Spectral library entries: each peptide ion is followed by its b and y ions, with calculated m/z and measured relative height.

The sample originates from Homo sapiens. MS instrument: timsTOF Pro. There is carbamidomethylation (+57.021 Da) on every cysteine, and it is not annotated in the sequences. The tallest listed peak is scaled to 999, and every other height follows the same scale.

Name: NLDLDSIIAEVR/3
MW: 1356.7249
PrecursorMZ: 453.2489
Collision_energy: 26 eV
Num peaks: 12
228.134 940 b(2)
274.187 999 y(2)
294.179 84 y(5)^2+
343.161 781 b(3)
403.230 604 y(3)
456.245 336 b(4)
474.267 630 y(4)
571.272 537 b(5)
587.351 504 y(5)
700.435 361 y(6)
787.467 201 y(7)
902.494 176 y(8)

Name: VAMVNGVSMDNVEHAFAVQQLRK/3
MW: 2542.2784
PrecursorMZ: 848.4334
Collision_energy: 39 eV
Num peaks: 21
302.153 999 b(3)
401.222 335 b(4)
416.298 447 y(3)
495.298 212 y(8)^2+
515.265 382 b(5)
544.357 388 y(4)
572.286 300 b(6)
671.354 400 b(7)
672.415 335 y(5)
770.423 259 y(13)^2+
771.484 276 y(6)
893.457 294 y(15)^2+
936.973 405 y(16)^2+
986.507 382 y(17)^2+
989.589 259 y(8)
1004.454 494 b(10)
1015.018 640 y(18)^2+
1060.626 288 y(9)
1072.039 758 y(19)^2+
1121.573 494 y(20)^2+
1197.685 276 y(10)

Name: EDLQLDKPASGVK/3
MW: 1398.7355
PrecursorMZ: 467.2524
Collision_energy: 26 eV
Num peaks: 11
343.713 999 y(7)^2+
390.235 440 y(4)
401.227 599 y(8)^2+
457.769 411 y(9)^2+
461.272 331 y(5)
470.243 337 b(8)^2+
558.325 485 y(6)
578.340 348 y(11)^2+
686.420 405 y(7)
801.446 422 y(8)
914.531 491 y(9)

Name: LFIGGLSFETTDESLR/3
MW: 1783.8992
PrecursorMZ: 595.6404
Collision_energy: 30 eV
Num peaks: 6
488.287 342 b(5)
601.371 698 b(6)
619.305 671 y(5)
688.403 999 b(7)
720.352 807 y(6)
821.400 794 y(7)